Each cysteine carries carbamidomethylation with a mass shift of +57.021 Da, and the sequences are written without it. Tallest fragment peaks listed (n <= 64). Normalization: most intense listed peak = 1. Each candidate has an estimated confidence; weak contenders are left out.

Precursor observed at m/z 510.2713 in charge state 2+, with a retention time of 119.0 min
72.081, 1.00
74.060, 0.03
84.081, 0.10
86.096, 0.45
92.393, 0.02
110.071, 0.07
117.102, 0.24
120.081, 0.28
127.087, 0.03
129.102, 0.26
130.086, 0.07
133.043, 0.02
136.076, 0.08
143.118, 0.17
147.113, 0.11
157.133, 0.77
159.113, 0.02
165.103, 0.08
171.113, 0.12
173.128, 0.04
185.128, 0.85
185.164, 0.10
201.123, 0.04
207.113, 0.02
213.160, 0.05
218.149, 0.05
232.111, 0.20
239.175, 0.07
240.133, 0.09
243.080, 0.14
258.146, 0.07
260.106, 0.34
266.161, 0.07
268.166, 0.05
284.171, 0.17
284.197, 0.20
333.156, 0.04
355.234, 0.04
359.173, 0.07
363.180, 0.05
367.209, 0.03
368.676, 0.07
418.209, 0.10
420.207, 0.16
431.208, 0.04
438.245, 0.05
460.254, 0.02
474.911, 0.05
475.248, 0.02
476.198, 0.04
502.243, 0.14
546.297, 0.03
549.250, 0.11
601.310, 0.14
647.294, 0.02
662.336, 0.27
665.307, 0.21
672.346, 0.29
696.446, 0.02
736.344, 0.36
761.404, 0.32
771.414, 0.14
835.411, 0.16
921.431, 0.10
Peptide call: ALVAYAM[Oxidation]HK (almost certain, 99%)
PTMs: oxidation on M7
Elemental formula: C46H74N12O12S
Theoretical neutral mass: 1018.5270 Da
Cleavages seen: 7 of 8
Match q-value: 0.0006
Source protein: Large ribosomal subunit protein uL3 (rplC, P56031)
Protein positions: 39-47
Order not shown by the fragments: A1-L2
Peak assignments:
ion	m/z
y1	147.11
y2	284.17
y3	431.21
y4	502.24
y5	665.31
y5^2+	333.16
y6	736.34
y6^2+	368.68
y7	835.41
y7^2+	418.21
b2	185.13
b3	284.20
b4	355.23
y1-H2O	129.10
y1-NH3	130.09
y2-H2O	266.16
y3-CH4SO	367.21
y4-CH4SO	438.25
y5-CH4SO	601.31
y6-CH4SO	672.35
y7-CH4SO	771.41
a2	157.13
int VA-CO	143.12
int VA	171.11
int LV-CO	185.16
int LV	213.16
imm(V)	72.08
imm(K-NH3)	84.08
imm(L/I)	86.10
imm(H)	110.07
imm(Y)	136.08
Probable co-eluting peptide: VCVIESGEK [z=2] - b2 260.11, b3 359.17, y4 420.21, y5 549.25, y6 662.34, y7 761.40, y8 921.43

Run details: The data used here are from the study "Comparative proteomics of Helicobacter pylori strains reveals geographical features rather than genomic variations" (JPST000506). enzyme=trypsin.